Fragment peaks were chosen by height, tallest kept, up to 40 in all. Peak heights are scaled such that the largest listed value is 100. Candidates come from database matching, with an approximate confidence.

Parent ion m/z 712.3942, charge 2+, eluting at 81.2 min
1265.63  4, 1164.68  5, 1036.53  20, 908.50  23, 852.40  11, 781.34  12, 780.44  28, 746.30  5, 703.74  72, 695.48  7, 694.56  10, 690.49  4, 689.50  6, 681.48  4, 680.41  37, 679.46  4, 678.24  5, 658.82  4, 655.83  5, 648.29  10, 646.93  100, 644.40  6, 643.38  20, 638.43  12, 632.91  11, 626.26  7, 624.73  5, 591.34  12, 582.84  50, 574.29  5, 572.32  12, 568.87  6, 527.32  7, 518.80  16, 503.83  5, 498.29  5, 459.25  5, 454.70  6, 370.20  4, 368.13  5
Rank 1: [TMT6plex]-QTIAHQQQQL, probability 99%
Modified residues: a TMT 6/10/11-plex tag on the N-terminus; Calculated monoisotopic mass: 1422.7782 Da; Precursor mass error: -3.1 ppm; Backbone bonds with an ion: 8 of 9; From protein: Poly(U)-binding-splicing factor PUF60 (Puf60, Q9WV25); Location: 91-100; Organism: Rattus norvegicus; Precursor neutral mass: 1422.774 Da; Order not shown by the fragments: Q1-T2
Peak assignments:
- y3-H2O, 370.20
- b6++, 454.70
- b2, 459.25
- y4-H2O, 498.29
- b7++, 518.80
- b3, 572.32
- b8++, 582.84
- b4, 643.38
- b9++, 646.93
- p-H2O++, 703.74
- b5, 780.44
- y6, 781.34
- y7, 852.40
- b6, 908.50
- b7, 1036.53
- b8, 1164.68

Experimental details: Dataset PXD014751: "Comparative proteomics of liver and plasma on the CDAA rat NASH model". Origin (species): Rattus norvegicus. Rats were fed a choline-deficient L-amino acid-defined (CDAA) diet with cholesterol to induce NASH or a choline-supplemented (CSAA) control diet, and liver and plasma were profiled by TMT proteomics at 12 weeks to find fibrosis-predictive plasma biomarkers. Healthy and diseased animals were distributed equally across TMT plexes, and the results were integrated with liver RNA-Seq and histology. Sample conditions: strain: Han Wistar (RjHan:WI); time: 12 weeks on diet; diet: CDAA and CSAA animals mixed in one TMT plex. Enzyme: trypsin. Recorded with CID fragmentation (instrument: Orbitrap Fusion Lumos). The fragment scans are low resolution (about ±0.5 m/z).